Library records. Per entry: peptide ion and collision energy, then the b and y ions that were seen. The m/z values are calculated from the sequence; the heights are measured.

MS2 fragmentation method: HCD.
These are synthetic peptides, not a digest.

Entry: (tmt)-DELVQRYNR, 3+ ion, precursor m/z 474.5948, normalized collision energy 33
175.1190  67% [y1], 289.1619  13% [y2], 304.6668  7% [y4++], 345.1971  44% [b1], 368.6961  7% [y5++], 418.2303  7% [y6++]
452.2252  40% [y3], 485.7796  31% [b6++], 539.2936  69% [y8++], 567.3113  7% [b7++], 587.3238  100% [b3], 624.3327  42% [b8++]
686.3922  24% [b4], 814.4508  4% [b5]

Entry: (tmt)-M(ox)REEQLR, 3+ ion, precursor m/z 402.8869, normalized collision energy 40
175.1190  100% [y1], 288.2030  27% [y2], 377.2056  4% [b1], 396.1996  3% [b4++], 415.7276  33% [y6++], 416.2616  31% [y3]
545.3042  33% [y4], 674.3468  30% [y5]

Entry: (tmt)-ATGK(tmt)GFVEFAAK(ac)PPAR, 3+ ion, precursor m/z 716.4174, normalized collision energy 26
175.1190  34% [y1], 301.2073  27% [b1], 402.2550  11% [b2], 408.7708  15% [b4++], 437.2816  15% [b5++], 440.2616  61% [y4]
510.8158  55% [b6++], 560.3500  72% [b7++], 610.3671  16% [y5], 624.8713  100% [b8++], 681.4042  39% [y6], 698.4055  73% [b9++]
733.9240  49% [b10++], 752.4413  33% [y7], 769.4426  48% [b11++], 854.4954  96% [b12++], 899.5098  40% [y8], 924.0225  26% [y15++]
1028.5524  37% [y9], 1127.6207  11% [y10]

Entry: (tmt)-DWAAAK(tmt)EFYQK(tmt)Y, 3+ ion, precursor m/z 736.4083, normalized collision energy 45
182.0812  2% [y1], 345.1971  100% [b1], 531.2765  34% [b2], 539.3391  21% [y2], 551.3265  7% [b6++], 602.3136  42% [b3]
615.8478  13% [b7++], 667.3976  14% [y3], 673.3507  35% [b4], 689.3820  8% [b8++], 744.3878  19% [b5], 770.9136  3% [b9++]
803.4557  2% [y9++], 830.4610  8% [y4], 838.9742  2% [y10++], 977.5294  5% [y5], 1106.5720  3% [y6]

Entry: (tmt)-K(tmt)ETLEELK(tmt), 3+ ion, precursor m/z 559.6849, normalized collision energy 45
294.2177  17% [b1++], 358.7390  71% [b2++], 376.2757  100% [y1], 409.2628  67% [b3++], 465.8049  28% [b4++], 489.3598  59% [y2]
530.3262  70% [b5++], 587.4281  20% [b1], 594.8475  49% [b6++], 618.4024  39% [y3], 651.3895  5% [b7++], 716.4707  20% [b2]
747.4450  37% [y4], 817.5184  19% [b3], 860.5291  17% [y5], 930.6024  14% [b4], 961.5767  17% [y6], 1059.6450  24% [b5]
1090.6193  11% [y7], 1188.6876  16% [b6], 1301.7717  2% [b7]

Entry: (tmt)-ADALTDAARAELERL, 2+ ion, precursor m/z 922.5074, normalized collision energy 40
132.1019  1% [y1], 288.2030  21% [y2], 301.2073  28% [b1], 416.2343  100% [b2], 417.2456  23% [y3], 487.2714  45% [b3]
514.7960  19% [y9++], 530.3297  18% [y4], 557.8063  2% [b9++], 600.3555  21% [b4], 622.8333  2% [y11++], 657.8462  6% [b11++]
659.3723  4% [y5], 701.4031  9% [b5], 714.3882  6% [b12++], 714.8939  20% [y13++], 730.4094  12% [y6], 772.4073  5% [y14++]
778.9095  8% [b13++], 816.4301  46% [b6], 856.9601  11% [b14++], 887.4672  14% [b7], 958.5043  10% [b8], 1028.5847  14% [y9]
1314.6851  3% [b11], 1428.7805  3% [y13], 1556.8118  4% [b13]

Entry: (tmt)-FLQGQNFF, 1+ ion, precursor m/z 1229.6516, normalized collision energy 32
313.1547  2% [y2], 377.2386  97% [b1], 490.3227  86% [b2], 618.3813  100% [b3], 675.4027  41% [b4], 803.4613  56% [b5]
853.4203  3% [y7], 917.5042  66% [b6], 1064.5726  23% [b7]